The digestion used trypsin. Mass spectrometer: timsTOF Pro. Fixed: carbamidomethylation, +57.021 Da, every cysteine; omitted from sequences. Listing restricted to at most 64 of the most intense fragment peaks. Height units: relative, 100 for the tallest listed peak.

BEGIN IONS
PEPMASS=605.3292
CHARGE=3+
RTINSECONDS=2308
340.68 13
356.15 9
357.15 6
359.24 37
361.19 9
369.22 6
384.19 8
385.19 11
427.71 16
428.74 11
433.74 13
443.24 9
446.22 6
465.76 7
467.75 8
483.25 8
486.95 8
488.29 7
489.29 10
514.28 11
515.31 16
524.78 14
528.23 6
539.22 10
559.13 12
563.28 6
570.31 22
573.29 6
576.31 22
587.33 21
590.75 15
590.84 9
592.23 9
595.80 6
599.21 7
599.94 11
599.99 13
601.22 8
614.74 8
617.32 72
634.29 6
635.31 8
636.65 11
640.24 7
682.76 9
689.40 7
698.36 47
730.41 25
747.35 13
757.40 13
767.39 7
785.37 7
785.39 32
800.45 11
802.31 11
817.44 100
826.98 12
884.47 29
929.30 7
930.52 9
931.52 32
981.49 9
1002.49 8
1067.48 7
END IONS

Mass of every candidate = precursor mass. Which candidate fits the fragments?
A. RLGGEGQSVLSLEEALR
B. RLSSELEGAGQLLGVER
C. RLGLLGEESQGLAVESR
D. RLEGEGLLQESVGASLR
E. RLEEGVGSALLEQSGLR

Candidate A. Series b and y, matched ions: 11 for A, 1 for B, 0 for C, 1 for D and 0 for E.

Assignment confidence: 99%
Annotation: 817.44 y7, 617.32 y5, 698.36 b7, 359.24 y3, 785.39 b8, 884.47 b9, 730.41 y6, 570.31 b6, 433.74 b9-H2O++, 340.68 b7-H2O++, 930.52 y8, 384.19 b8-H2O++, 767.39 b8-H2O, 465.76 y8++, 488.29 y4